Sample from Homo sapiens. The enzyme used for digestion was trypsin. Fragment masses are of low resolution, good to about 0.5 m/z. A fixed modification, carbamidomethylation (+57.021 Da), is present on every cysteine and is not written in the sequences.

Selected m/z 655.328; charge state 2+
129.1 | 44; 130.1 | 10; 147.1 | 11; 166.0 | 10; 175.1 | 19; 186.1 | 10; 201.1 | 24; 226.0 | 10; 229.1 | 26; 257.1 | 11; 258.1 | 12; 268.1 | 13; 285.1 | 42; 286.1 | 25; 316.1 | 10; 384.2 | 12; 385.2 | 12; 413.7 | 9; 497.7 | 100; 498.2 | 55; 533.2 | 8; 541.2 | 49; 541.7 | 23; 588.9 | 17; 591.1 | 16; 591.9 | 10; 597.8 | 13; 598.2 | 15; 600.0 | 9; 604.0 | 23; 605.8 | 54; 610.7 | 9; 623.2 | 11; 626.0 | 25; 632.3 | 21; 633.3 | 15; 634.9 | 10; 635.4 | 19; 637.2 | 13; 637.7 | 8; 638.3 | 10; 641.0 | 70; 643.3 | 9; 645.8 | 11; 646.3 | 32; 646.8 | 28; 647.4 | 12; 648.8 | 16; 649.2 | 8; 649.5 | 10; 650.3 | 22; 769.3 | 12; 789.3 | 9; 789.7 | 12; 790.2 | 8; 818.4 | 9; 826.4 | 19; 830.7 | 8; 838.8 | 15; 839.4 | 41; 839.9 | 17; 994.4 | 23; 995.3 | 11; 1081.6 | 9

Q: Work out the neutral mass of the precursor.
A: From (m/z − 1.00728) × 2 we get 1308.641 Da.

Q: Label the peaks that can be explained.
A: y1+ 175.1, y5+ 632.3, y6+ 769.3, y7+ 826.4, y7++ 413.7, y9+ 994.4, y9++ 497.7, y10+ 1081.6, y11++ 597.8, b2+ 229.1, b3+ 316.1, b6+ 541.2, y2-H2O+ 285.1, b8-H2O+ 789.3, a2+ 201.1, a7+ 650.3, a4+ or y6++ 385.2, p-H2O++ 646.3, y9+ isotope 995.3

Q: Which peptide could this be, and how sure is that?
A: DLSPAGHEEAKR
Confidence: confident

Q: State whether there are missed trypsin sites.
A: 1 altogether: after K11.